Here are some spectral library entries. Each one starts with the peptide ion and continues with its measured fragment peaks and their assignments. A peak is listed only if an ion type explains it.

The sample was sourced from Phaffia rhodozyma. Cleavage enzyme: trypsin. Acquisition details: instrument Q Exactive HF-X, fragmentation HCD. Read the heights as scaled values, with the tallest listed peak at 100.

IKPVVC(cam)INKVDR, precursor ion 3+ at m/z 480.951
<pre>
- mz=175.119, i=37, annotation=y1
- mz=242.186, i=13, annotation=b2
- mz=296.197, i=9, annotation=internal PVV
- mz=400.557, i=17, annotation=y10^3
- mz=502.271, i=34, annotation=y8^2
- mz=551.804, i=15, annotation=y9^2
- mz=600.332, i=100, annotation=y10^2
- mz=631.352, i=12, annotation=y5
- mz=904.471, i=32, annotation=y7
- mz=1003.536, i=39, annotation=y8
</pre>
Assignment confidence: 99%

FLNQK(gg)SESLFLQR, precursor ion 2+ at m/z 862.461
<pre>
- mz=120.081, i=29, annotation=imm. F
- mz=175.119, i=27, annotation=y1
- mz=233.165, i=41, annotation=a2
- mz=243.109, i=18, annotation=internal NQ
- mz=261.160, i=29, annotation=b2
- mz=303.177, i=29, annotation=y2
- mz=371.202, i=5, annotation=internal QK(gg)
- mz=375.202, i=15, annotation=b3
- mz=416.261, i=30, annotation=y3
- mz=485.247, i=15, annotation=b4-18
- mz=503.260, i=9, annotation=b4
- mz=563.330, i=35, annotation=y4
- mz=666.356, i=11, annotation=y10-18^2
- mz=666.854, i=17, annotation=y10-17^2
- mz=675.361, i=10, annotation=y10^2
- mz=675.862, i=10, annotation=y10^2 isotope
- mz=676.416, i=11, annotation=y5
- mz=723.871, i=7, annotation=y11-17^2
- mz=732.384, i=10, annotation=y11^2
- mz=732.884, i=10, annotation=y11^2 isotope
- mz=745.397, i=7, annotation=b5
- mz=763.446, i=32, annotation=y6
- mz=853.948, i=5, annotation=prec-17^2
- mz=892.488, i=25, annotation=y7
- mz=979.520, i=100, annotation=y8
- mz=1221.659, i=39, annotation=y9
- mz=1349.717, i=12, annotation=y10
- mz=1463.760, i=10, annotation=y11
</pre>
Assignment confidence: 99%